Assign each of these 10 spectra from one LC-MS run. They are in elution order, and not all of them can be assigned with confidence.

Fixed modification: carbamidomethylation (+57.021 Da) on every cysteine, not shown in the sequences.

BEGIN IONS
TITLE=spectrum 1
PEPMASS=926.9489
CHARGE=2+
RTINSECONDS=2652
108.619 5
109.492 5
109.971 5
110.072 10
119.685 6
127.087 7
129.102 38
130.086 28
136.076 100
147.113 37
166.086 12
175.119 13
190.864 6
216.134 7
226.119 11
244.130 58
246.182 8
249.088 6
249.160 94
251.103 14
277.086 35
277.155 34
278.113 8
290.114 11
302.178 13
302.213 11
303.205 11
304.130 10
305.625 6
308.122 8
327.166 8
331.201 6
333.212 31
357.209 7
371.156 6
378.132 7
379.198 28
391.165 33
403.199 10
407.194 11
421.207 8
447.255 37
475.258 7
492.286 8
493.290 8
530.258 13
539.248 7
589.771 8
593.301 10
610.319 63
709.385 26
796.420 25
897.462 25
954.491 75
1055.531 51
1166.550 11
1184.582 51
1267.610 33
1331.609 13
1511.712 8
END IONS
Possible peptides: unidentified
A peptide near this m/z would explain some peaks: IYSGVM[Oxidation]ETGTSVYNSVK [z=2] - y1+ 147.113, y2+ 246.182, b2+ 277.155, y3+ 333.212, b4+ 421.207, y4+ 447.255, y5+ 610.319, y6+ 709.385, y7+ 796.420, y8+ 897.462, y9+ 954.491, y10+ 1055.531, y11+ 1184.582, y12+ 1331.609

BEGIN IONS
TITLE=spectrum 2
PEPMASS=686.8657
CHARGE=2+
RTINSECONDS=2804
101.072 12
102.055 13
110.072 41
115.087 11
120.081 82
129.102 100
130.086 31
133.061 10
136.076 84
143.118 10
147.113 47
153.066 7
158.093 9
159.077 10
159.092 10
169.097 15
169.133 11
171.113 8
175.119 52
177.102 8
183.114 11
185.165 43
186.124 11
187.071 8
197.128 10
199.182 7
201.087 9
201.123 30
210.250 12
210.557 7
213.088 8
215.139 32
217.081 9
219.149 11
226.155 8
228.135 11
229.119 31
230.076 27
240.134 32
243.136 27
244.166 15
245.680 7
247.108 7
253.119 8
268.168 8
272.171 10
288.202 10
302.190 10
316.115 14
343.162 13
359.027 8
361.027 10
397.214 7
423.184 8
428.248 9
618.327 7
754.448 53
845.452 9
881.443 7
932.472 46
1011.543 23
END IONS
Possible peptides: not identified

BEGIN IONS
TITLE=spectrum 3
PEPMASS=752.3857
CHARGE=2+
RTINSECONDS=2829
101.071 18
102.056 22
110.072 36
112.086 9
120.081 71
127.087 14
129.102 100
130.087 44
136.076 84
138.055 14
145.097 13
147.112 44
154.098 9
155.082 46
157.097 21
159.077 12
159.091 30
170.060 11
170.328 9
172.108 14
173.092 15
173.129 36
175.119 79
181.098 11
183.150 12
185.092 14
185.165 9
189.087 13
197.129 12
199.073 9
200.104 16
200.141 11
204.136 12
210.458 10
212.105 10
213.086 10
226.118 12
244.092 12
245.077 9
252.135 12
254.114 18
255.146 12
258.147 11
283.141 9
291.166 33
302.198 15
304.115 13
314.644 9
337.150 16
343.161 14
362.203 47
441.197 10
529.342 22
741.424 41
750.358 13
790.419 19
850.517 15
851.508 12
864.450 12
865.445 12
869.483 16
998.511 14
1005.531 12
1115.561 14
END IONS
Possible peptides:
1) QAATQDVDSLIASGK (moderate, 75%)
2) none of these (very weak, 25%)
Interpreted peaks:
101.071	a1+
129.102	y1-H2O+
130.087	y1-NH3+
147.112	y1+
172.108	a2+
200.104	b2+
204.136	y2+
254.114	b3-NH3+
291.166	y3+
343.161	internal-QDV
362.203	y4+
790.419	y8+
1115.561	y11-NH3+
Further peaks fit a co-eluting peptide: TSDSLEQPDLQIR [z=2] - y1+ 175.119, b2+ 189.087, b3+ 304.115, y4+ 529.342, y6+ 741.424, y7+ 869.483

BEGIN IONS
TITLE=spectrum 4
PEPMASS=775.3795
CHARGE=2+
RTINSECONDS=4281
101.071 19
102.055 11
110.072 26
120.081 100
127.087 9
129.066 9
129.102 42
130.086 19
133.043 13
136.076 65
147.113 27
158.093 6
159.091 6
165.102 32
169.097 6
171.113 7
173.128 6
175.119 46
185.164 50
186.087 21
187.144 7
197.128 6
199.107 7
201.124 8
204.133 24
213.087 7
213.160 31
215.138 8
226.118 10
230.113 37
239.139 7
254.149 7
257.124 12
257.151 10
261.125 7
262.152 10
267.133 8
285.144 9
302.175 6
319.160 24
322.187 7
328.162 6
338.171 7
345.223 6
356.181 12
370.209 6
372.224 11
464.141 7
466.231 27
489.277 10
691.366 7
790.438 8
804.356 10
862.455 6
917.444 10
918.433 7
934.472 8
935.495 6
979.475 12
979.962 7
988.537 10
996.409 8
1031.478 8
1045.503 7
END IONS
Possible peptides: not identified

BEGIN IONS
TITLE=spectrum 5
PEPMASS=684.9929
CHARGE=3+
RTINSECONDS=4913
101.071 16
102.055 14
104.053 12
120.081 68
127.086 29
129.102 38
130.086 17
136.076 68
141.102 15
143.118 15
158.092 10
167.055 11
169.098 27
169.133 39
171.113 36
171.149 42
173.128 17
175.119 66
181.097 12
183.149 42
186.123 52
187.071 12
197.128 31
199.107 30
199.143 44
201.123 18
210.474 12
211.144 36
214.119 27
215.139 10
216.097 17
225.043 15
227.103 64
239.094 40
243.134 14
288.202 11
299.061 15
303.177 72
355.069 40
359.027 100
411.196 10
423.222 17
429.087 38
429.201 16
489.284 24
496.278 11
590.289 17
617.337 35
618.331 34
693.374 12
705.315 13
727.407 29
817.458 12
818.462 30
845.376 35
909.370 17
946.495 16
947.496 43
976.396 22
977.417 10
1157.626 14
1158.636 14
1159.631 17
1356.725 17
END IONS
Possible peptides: not identified

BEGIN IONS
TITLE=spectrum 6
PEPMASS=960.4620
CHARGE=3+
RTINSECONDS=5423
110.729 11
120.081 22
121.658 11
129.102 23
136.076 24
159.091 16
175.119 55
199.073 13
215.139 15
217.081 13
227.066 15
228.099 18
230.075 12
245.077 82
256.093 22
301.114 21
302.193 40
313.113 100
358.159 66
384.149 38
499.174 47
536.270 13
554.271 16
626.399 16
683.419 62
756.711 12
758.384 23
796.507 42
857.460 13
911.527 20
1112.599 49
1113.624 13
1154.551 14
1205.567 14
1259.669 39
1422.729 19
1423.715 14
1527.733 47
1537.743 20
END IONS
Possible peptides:
1) EDLLTWVQTEHPDCNALVNNAGVQR (strong, 90%)
Interpreted peaks:
159.091	imm W
175.119	y1+
217.081	a2+
227.066	b2-H2O+
245.077	b2+
358.159	b3+
857.460	y8+
1154.551	y20++
1527.733	y14+

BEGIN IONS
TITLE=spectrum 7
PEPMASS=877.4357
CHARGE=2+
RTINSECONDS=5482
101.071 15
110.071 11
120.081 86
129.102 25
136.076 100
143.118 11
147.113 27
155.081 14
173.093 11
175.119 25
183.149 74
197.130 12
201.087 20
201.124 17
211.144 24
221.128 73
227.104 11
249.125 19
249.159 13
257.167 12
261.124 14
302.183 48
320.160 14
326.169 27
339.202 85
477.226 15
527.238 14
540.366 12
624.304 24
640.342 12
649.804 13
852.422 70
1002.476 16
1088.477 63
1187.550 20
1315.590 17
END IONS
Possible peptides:
1) DLPIQVSVYDFEGSGK (strong, 90%)
Interpreted peaks:
101.071	imm Q
120.081	imm F
129.102	y1-H2O+
136.076	imm Y
147.113	y1+
201.124	a2+
326.169	b3+
339.202	internal-PIQ
477.226	y5+
624.304	y6+
649.804	y12-NH3++
1088.477	y10+
1187.550	y11+
1315.590	y12+

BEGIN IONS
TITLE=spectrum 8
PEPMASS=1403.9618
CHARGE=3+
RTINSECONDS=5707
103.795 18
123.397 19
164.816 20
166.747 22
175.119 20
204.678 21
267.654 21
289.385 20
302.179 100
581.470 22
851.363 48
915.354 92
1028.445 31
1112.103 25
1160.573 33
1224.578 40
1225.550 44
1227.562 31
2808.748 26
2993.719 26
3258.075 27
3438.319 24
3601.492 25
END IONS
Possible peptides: none found

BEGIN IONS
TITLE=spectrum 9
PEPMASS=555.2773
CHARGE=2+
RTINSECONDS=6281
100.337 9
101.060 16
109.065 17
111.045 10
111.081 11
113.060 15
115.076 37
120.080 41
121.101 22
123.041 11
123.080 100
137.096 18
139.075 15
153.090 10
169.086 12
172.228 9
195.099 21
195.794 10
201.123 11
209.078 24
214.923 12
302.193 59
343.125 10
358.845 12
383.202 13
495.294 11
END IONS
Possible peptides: no peptide assigned

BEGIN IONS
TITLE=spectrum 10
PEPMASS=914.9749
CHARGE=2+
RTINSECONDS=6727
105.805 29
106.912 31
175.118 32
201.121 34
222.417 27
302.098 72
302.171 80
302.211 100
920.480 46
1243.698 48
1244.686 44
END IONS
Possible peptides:
1) GEDINGPLLEEAFAVVR (strong, 90%)
Interpreted peaks:
175.118	y1+
302.098	b3+
920.480	y8+
1243.698	y11+

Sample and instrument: Origin (species): Phaeodactylum tricornutum. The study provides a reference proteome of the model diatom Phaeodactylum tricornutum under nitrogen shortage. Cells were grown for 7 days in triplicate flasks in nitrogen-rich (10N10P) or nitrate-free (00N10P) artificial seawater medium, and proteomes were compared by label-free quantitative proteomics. Sample details: strain: Pt1 CCMP2561; material: cells; time: 7 days. Digestion enzyme: trypsin. The fragmentation method was HCD, and the measurements were made on Q Exactive HF.